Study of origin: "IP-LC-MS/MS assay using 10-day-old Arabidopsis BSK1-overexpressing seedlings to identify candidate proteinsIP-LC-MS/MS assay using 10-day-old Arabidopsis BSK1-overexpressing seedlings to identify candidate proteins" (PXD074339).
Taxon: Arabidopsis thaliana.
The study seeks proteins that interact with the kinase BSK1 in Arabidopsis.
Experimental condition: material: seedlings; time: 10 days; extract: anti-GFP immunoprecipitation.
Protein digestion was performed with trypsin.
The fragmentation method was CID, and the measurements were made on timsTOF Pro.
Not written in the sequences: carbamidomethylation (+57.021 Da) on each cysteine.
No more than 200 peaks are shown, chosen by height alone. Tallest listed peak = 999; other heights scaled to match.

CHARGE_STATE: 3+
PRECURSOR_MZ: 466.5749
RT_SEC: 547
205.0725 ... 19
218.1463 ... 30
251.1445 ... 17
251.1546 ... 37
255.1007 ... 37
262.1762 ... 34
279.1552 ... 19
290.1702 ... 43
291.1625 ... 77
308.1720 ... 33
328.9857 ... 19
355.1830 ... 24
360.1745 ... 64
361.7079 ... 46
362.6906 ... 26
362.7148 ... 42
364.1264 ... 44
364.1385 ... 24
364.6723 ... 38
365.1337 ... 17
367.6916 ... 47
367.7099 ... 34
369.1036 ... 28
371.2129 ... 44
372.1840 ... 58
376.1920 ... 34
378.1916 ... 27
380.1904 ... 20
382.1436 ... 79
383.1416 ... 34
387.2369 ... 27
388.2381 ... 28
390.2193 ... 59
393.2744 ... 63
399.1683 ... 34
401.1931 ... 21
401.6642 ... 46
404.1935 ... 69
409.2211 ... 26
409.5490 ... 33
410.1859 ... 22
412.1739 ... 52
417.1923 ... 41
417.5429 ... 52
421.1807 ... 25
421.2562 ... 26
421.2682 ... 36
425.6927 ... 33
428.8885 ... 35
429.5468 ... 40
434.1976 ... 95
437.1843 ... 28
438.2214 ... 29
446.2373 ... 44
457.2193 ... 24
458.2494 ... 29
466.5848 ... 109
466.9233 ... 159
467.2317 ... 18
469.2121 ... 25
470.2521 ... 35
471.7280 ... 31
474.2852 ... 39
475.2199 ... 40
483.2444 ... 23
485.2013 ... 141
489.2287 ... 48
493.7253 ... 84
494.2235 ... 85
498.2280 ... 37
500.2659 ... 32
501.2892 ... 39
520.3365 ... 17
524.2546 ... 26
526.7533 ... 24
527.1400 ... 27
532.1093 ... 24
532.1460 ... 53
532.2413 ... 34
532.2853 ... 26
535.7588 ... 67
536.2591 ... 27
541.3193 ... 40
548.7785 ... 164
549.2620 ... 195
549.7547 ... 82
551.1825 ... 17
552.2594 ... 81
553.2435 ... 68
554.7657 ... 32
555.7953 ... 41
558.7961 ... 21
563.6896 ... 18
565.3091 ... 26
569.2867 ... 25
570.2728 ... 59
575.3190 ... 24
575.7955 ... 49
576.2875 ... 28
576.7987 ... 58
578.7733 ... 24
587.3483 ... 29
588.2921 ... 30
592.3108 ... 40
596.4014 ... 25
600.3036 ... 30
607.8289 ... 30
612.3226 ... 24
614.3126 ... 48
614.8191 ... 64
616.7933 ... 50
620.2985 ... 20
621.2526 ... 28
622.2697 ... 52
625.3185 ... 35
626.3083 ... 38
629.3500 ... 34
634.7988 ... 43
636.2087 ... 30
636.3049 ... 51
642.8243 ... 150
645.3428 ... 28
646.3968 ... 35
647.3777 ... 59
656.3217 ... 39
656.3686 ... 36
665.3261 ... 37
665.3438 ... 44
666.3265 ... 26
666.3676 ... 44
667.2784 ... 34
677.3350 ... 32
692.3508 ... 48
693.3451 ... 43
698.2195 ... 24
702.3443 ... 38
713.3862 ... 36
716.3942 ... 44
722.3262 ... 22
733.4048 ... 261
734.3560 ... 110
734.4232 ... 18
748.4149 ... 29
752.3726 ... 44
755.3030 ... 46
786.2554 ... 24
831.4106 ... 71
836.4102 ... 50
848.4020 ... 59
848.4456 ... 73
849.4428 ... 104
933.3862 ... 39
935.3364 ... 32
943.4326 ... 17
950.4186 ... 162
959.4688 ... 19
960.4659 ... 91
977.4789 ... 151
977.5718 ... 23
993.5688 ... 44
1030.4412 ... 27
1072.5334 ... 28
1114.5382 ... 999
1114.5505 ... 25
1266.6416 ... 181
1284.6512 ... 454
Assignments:
- y6, 733.4048
- y7 +D, 848.4456
- y8 +E, 977.4789
- y8²⁺, 489.2287
- y9 +H, 1114.5382
- y9³⁺, 372.1840
- y10²⁺ +I, 614.3126
- y11 +G, 1284.6512
- y11²⁺, 642.8243
- y11³⁺, 428.8885
- b4, 421.2562
- b6 +ED, 665.3261
- b7 +S, 752.3726
- b10²⁺ +QNR, 575.7955
- b11²⁺ +T, 626.3083
- y3-NH3, 387.2369
- y4-NH3, 501.2892
- y4-NH3²⁺, 251.1445
- y5-NH3, 629.3500
- y7-NH3, 831.4106
- y8-H2O, 959.4688
- y8-NH3, 960.4659
- y9-NH3²⁺, 549.2620
- y11-H2O, 1266.6416
- b5-H2O, 532.2853
- b7-H2O, 734.3560
- internal GIH, 308.1720
- internal QNRT, 500.2659
- y10²⁺ M+1, 614.8191
- b6 M+1, 666.3265
Best hit: LGIHEDSQNRTK
How sure: firm, 98%
Alternative assignments: none
Molecular formula: C57H96N20O21; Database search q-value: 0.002; Neutral mass: 1396.703 Da; Order taken from the database: Q8-R10